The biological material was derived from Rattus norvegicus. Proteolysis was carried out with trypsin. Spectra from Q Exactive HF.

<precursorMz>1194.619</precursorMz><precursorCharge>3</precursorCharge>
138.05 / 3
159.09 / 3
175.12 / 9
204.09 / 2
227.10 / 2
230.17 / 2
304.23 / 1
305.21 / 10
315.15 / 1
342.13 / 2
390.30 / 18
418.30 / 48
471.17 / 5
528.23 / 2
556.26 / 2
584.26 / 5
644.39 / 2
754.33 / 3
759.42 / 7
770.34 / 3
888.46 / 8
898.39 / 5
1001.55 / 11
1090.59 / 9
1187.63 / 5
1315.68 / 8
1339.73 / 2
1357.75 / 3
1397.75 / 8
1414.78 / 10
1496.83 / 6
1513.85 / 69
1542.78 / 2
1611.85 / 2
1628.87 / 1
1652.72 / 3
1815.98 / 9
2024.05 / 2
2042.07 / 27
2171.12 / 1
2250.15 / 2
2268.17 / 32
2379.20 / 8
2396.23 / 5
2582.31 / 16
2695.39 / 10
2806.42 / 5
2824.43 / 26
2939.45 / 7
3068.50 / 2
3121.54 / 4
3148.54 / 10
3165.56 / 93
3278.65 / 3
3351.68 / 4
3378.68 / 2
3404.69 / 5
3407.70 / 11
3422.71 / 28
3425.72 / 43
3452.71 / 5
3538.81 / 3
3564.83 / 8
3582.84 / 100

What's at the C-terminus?
Arginine, written R.

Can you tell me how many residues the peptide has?
The peptide is 28 residues long.

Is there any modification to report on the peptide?
Yes, as follows: a TMTpro tag on the N-terminus.

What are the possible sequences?
  (tmtpro)-IPEDEIWQPEPESVDVPARPITNTFLER	confident

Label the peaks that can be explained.
159.09 (immonium W) | 175.12 (y(1)) | 227.10 (int(PE)) | 305.21 (cleaved tag) | 315.15 (int(WQ)) | 342.13 (int(PED)) | 390.30 (a(1)) | 418.30 (b(1)) | 471.17 (int(PEDE)) | 528.23 (int(PESVD)) | 584.26 (int(PEDEI)) | 644.39 (b(3)) | 759.42 (b(4)) | 770.34 (int(PEDEIW)) | 888.46 (b(5)) | 1001.55 (b(6)) | 1090.59 (y(9)) | 1187.63 (b(7)) | 1315.68 (b(8)) | 1397.75 (y(12)-NH3) | 1414.78 (y(12)) | 1496.83 (y(13)-NH3) | 1513.85 (y(13)) | 1611.85 (y(14)-NH3) | 1628.87 (y(14)) | 2024.05 (y(18)-NH3) | 2250.15 (y(20)-NH3) | 2806.42 (y(24)-NH3)